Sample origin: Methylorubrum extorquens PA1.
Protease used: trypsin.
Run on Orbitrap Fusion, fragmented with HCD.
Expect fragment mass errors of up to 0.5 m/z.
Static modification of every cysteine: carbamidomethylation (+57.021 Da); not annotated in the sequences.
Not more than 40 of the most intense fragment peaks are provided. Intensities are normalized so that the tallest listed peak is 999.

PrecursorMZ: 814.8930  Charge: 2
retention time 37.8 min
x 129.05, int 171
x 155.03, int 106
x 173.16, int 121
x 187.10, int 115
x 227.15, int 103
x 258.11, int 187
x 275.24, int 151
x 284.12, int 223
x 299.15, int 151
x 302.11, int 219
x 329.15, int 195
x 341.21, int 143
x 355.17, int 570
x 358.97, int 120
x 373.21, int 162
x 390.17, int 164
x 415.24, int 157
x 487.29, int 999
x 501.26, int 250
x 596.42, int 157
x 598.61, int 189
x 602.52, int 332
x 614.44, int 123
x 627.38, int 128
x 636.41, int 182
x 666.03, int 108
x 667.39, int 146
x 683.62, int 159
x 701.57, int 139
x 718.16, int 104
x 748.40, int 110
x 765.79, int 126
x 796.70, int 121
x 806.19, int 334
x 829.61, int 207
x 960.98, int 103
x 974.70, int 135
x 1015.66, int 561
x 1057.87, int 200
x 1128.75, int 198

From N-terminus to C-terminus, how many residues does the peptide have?
The peptide is 16 residues long.

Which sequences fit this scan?
ATEAQLGEGAVDPDQK [0.99]

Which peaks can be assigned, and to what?
y2+ at 275.24, y3+ at 390.17, y4+ at 487.29, y5+ at 602.52, y6+ at 701.57, y8+ at 829.61, y8++ at 415.24, y10+ at 1015.66, y11+ at 1128.75, b2+ at 173.16, b3+ at 302.11, b4+ at 373.21, b5+ at 501.26, b6+ at 614.44, y2-NH3+ at 258.11, b2-H2O+ at 155.03, b3-H2O+ at 284.12, b4-H2O+ at 355.17, b6-H2O+ at 596.42, prec-H2O++ at 806.19

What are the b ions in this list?
b2, b3, b4, b5 and b6.

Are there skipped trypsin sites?
Zero.

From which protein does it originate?
enoyl-CoA hydratase (BK022_15555, A0A1S1P2N7), residues 569 to 584; number of other genes with the same peptide: 2.

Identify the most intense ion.
The signal at m/z 487.29 corresponds to y4+, namely the last 4 residues (PDQK), charge 1+.